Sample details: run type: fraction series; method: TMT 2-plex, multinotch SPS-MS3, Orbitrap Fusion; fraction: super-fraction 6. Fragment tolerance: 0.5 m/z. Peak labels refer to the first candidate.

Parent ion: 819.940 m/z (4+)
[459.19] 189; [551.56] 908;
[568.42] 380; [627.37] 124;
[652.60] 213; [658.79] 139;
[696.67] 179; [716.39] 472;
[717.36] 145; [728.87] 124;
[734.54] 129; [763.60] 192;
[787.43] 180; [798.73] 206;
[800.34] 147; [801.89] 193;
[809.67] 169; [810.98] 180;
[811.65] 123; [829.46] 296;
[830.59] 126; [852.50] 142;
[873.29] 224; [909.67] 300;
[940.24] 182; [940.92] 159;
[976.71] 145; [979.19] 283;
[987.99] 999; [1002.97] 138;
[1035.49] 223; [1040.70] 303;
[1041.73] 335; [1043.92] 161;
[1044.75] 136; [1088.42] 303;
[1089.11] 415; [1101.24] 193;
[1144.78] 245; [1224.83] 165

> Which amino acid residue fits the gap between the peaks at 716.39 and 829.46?
It works out to 113.07, which fits leucine or isoleucine (L/I) (residue mass 113.08).

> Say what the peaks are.
- y(9)++, 551.56
- y(12)+++ +EK(tmt)D, 568.42
- y(13)++ +D, 909.67
- y(15)++ +GV, 987.99
- y(15)+++, 658.79
- y(16)++ +L, 1043.92
- y(16)+++, 696.67
- y(17)++ +N, 1101.24
- y(17)+++, 734.54
- y(18)++ +S, 1144.78
- y(18)+++, 763.60
- y(19)++ +C(cam), 1224.83
- b(2) +(tmt)-ND, 459.19
- b(5) +VSA, 716.39
- b(6) +I, 829.46
- b(16)++, 1088.42
- b(4)-H2O, 627.37
- b(5) M+1, 717.36
- b(6) M+1, 830.59

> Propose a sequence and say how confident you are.
1. (tmt)-NDVSAIC(cam)SNLGVDEK(tmt)DFQTAILRPR: 99%

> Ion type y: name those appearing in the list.
y9, y12, y13, y15, y16, y17, y18 and y19.

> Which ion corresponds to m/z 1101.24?
m/z 1101.24 is identified as y(17)++, representing the last 17 residues (NLGVDEKDFQTAILRPR), charge 2+.